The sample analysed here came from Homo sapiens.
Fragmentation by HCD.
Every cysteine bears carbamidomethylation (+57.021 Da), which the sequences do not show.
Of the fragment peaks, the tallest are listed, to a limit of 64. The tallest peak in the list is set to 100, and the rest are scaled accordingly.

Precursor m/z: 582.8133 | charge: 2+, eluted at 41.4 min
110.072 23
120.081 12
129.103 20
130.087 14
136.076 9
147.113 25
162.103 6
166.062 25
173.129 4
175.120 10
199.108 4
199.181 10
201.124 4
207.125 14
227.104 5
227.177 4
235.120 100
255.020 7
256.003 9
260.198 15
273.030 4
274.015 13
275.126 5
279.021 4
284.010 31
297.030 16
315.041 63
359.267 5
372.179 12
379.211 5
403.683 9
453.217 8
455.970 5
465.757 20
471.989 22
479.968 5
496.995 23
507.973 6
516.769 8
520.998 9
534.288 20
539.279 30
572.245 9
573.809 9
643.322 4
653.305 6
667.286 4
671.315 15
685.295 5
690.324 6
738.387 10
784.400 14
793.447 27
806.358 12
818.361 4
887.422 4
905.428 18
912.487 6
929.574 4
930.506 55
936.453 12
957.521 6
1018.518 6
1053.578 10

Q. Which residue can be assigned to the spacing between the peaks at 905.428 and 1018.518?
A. Gap 113.090: leucine or isoleucine (L/I), residue mass 113.084.

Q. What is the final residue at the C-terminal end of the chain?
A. Lysine, K.

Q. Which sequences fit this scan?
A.
1. PHHGTFEVIK | 0.99

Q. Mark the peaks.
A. 235.12 b2 | 930.51 y8 | 793.45 y7 | 147.11 y1 | 110.07 H immonium | 465.76 y8(2+) | 534.29 y9(2+) | 129.10 y1-H2O | 905.43 b8 | 260.20 y2 | 207.13 a2 | 130.09 y1-NH3 | 120.08 F immonium | 806.36 b7 | 372.18 b3 | 403.68 b7(2+) | 573.81 p-H2O(2+) | 453.22 b8(2+) | 1018.52 b9 | 275.13 internal-HH | 359.27 y3 | 887.42 b8-H2O

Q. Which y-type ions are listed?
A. y1, y2, y3, y7, y8 and y9.

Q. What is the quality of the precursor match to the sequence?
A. m/z (calc) = 582.8116; error = +2.8 ppm.

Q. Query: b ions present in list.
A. b2, b3, b7, b8 and b9.

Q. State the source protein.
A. Mediator of RNA polymerase II transcription subunit 17 (MED17, Q9NVC6), residues 217 to 226.